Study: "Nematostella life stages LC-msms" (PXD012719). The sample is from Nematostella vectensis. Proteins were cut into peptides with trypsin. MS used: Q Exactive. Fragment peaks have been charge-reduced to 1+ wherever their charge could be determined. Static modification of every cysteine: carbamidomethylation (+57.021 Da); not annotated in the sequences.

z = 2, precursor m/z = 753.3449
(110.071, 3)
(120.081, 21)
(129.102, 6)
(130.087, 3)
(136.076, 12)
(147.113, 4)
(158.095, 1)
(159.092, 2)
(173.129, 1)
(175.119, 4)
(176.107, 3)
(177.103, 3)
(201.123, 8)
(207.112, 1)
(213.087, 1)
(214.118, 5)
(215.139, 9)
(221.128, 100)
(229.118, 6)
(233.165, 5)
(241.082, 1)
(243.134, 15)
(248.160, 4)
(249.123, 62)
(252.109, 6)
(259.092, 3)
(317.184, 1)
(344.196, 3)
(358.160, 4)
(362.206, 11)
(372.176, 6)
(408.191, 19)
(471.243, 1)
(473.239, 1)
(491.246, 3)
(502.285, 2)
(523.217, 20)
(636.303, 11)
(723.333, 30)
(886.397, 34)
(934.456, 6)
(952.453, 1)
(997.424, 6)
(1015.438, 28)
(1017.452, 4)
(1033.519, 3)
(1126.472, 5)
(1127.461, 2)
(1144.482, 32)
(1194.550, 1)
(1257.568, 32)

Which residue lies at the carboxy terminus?
K = lysine.

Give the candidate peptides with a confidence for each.
TFLEEYSLDCTK 0.99

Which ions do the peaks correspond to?
120.081 → immonium F
129.102 → y1-H2O
130.087 → y1-NH3
136.076 → immonium Y
147.113 → y1
173.129 → internal SL-CO
201.123 → internal SL
215.139 → internal LE-CO
221.128 → a2
229.118 → internal LD
241.082 → internal EE-H2O
243.134 → internal LE
248.160 → y2
249.123 → b2
259.092 → internal EE
344.196 → b3-H2O
362.206 → b3
372.176 → internal LEE
408.191 → y3
473.239 → b4-H2O
491.246 → b4
523.217 → y4
636.303 → y5
723.333 → y6
886.397 → y7
997.424 → y8-H2O
1015.438 → y8
1126.472 → y9-H2O
1127.461 → y9-NH3
1144.482 → y9
1257.568 → y10